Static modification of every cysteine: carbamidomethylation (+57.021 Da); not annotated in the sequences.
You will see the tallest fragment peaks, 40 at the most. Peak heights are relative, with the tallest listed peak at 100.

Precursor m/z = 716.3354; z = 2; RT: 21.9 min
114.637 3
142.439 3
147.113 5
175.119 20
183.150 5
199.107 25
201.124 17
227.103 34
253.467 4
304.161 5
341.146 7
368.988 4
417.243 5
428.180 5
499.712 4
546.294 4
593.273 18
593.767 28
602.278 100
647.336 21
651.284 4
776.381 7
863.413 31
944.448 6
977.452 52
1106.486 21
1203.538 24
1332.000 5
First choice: LDPENSETELER
Reliability: confident, 99%
Precursor mass error: +2.6 ppm | Matched intensity: 92% | Protein match: Shootin-1 (SHTN1, A0MZ66) | Protein positions: 468-479 | Protein's organism: Homo sapiens | Observed mass: 1430.656 Da
Peak annotations:
* 175.119 = y1+
* 199.107 = internal PE-CO
* 201.124 = a2+
* 227.103 = internal PE
* 304.161 = y2+
* 341.146 = internal PEN
* 417.243 = y3+
* 428.180 = internal PENS
* 546.294 = y4+
* 593.273 = y10-H2O++
* 593.767 = y10-NH3++
* 602.278 = y10++
* 647.336 = y5+
* 651.284 = y11-NH3++
* 776.381 = y6+
* 863.413 = y7+
* 977.452 = y8+
* 1106.486 = y9+
* 1203.538 = y10+

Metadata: Organism of origin: Homo sapiens. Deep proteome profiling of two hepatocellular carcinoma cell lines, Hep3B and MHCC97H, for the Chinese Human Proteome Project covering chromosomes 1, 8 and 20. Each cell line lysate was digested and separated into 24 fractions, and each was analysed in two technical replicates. Recorded for this sample: run type: fraction series; strain: Hep3B; material: cells; health: hepatocellular carcinoma; method: Q Exactive, data-dependent LC-MS/MS; fraction: fraction 12. Peptide fragmentation: HCD.